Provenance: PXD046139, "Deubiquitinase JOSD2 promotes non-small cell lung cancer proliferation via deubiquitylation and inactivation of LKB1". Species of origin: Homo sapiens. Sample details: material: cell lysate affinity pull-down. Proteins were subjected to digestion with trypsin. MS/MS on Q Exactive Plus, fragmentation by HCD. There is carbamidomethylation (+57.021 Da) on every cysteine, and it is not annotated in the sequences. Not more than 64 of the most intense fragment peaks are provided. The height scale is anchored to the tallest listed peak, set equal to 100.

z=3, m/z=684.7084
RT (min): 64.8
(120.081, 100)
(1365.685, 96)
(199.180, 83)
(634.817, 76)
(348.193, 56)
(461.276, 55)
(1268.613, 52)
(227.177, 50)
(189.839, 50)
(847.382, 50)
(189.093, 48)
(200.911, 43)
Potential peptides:
1. IISFLLPPDESLHSLQSR: 0.60
Observed mass: 2051.103 Da
Peak labels:
immonium F	120.08
a2	199.18
b2	227.18
int. ISF	348.19
b4	461.28
y11++	634.82
y11	1268.61
y12	1365.69